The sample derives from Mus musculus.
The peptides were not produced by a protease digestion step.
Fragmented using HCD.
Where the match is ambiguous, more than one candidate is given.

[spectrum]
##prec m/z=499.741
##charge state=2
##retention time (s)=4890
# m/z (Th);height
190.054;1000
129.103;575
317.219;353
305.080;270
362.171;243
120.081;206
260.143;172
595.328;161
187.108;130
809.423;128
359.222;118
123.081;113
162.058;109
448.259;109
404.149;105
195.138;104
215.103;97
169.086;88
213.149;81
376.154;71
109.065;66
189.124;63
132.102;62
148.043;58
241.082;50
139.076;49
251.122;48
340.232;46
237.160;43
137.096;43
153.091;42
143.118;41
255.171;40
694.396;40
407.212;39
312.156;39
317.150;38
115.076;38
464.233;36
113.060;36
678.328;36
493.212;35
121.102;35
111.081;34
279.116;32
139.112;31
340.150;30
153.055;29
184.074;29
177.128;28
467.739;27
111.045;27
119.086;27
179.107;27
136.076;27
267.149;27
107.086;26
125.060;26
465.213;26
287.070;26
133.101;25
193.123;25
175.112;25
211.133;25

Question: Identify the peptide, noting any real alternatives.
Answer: [+42.0106]-M[+15.9949]DVFMKGL (prob. 0.99)

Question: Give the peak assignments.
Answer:
- y1, 132.102
- y2, 189.124
- y3, 317.219
- y4, 448.259
- y5, 595.328
- y6, 694.396
- y7, 809.423
- b1, 190.054
- b2, 305.080
- b3, 404.149
- b2-64, 241.082
- b2-18, 287.070
- b3-64, 340.150
- a1, 162.058
- a3, 376.154
- parent-64^2, 467.739
- internal DV-28, 187.108
- internal DV, 215.103
- internal FM-28, 251.122
- internal MK, 260.143
- internal FM, 279.116
- internal DVF, 362.171
- internal FMK, 407.212
- internal FMKG, 464.233
- internal DVFM, 493.212
- F immonium, 120.081

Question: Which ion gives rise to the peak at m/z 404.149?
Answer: m/z 404.149, ion b3, the first 3 residues (MDV), charge 1+.